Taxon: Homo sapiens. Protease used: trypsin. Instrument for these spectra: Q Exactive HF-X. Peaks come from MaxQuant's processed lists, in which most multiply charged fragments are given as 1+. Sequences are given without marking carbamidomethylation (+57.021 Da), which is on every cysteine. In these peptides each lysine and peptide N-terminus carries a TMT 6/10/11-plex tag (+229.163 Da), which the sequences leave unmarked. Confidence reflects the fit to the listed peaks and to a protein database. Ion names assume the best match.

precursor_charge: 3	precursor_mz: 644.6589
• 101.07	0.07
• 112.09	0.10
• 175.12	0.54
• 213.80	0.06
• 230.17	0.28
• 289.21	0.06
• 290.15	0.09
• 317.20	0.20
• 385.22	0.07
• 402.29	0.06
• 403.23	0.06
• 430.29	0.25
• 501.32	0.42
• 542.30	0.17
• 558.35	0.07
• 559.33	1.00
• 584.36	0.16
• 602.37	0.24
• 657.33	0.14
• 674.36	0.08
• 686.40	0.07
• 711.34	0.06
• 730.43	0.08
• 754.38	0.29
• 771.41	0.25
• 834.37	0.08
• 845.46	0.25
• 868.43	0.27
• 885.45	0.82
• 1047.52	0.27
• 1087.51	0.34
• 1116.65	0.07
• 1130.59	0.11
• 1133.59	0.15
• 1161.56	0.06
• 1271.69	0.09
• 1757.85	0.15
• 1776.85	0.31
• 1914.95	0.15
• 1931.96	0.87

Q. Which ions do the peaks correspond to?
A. 101.07 imm. Q; 112.09 imm. R-NH3; 175.12 y1; 230.17 intact tag; 289.21 a1; 290.15 y2; 317.20 b1; 385.22 internal DLR; 402.29 a2; 430.29 b2; 501.32 b3; 542.30 y4-NH3; 559.33 y4; 584.36 b4-H2O; 602.37 b4; 657.33 y5-NH3; 674.36 y5; 730.43 b5; 754.38 y6-NH3; 771.41 y6; 845.46 b6; 868.43 y7-NH3; 885.45 y7; 1047.52 b8; 1087.51 y9; 1161.56 b9; 1757.85 b14; 1931.96 precursor

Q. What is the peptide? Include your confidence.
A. SLATQDSDNPDLRDR
Match confidence: confident
Alternatives: nothing close